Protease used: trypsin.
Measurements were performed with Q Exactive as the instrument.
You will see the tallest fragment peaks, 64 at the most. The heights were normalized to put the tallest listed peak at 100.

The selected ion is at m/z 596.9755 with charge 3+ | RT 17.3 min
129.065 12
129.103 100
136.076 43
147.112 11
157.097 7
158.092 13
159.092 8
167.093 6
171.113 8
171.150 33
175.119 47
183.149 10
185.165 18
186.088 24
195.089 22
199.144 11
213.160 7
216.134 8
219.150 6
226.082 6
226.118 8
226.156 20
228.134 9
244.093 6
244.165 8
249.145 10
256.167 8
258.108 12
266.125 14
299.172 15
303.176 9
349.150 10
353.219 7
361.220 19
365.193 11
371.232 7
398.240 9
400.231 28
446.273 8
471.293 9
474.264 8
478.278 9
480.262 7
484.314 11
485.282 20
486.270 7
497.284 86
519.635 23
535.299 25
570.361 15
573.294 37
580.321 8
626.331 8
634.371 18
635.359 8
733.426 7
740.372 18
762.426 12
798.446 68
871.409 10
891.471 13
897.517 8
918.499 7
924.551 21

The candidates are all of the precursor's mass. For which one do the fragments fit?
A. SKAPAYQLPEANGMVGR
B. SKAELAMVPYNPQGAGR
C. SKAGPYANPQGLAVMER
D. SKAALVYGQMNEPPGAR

D, which is SKAALVYGQMNEPPGAR. Matches among the b and y ions: 3 for A, 3 for B, 2 for C and 13 for D.

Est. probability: 0.99
Interpreted peaks: 136.076 immonium Y; 158.092 y1-NH3+; 175.119 y1+; 216.134 b2+; 226.118 int. PGA; 249.145 y5++; 256.167 int. AAL; 303.176 y3+; 349.150 int. YGQ; 400.231 y4+; 471.293 b5+; 480.262 y5-NH3+; 497.284 y5+; 570.361 b6+; 573.294 b11-H2O++; 626.331 y6+; 733.426 b7+; 740.372 y7+; 871.409 y8+; 918.499 b9+